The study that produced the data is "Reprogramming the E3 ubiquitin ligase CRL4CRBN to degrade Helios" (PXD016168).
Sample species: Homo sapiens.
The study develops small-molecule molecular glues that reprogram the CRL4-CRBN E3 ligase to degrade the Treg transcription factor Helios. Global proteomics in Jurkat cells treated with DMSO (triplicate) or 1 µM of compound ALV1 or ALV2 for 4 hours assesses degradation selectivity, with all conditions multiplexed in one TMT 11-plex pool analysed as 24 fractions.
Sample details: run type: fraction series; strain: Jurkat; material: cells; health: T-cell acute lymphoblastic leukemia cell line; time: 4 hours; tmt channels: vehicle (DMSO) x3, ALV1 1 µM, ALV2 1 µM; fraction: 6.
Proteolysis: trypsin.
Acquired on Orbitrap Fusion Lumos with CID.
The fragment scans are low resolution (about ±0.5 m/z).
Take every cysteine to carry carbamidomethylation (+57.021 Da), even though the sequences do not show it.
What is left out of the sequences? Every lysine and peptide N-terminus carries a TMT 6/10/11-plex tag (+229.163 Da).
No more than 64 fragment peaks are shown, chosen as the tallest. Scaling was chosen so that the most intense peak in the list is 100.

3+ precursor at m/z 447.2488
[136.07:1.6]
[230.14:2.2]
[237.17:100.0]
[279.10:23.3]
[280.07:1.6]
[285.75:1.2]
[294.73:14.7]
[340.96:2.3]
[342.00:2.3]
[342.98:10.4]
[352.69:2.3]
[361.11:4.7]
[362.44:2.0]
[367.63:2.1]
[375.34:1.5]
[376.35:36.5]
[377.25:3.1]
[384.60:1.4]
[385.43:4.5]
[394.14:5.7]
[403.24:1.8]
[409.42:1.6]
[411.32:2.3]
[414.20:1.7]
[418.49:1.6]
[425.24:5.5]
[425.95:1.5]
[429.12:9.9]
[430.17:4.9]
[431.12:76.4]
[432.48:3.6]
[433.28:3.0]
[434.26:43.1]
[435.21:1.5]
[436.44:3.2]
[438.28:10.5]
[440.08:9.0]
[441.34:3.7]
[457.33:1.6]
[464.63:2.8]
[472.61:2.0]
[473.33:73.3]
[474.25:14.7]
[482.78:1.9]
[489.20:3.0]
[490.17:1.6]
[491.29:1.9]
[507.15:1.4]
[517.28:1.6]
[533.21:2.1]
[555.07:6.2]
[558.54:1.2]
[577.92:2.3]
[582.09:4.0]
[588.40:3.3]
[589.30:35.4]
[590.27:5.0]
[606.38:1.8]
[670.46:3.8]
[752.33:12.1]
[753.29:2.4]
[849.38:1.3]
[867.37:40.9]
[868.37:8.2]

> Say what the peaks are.
y2 +PK 473.33, y2(2+) 237.17, y3 +D 588.40, y3(2+) 294.73, b1 +M 361.11, b3 +LD 589.30, b4 +Y 752.33, b5 +D 867.37, y4(2+) or y1 376.35, b3 iso1 590.27, b4 iso1 753.29, b5 iso1 868.37

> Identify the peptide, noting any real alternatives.
1. MLDYDPK: very high

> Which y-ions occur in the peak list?
y2 and y3.

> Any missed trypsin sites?
Count: 0.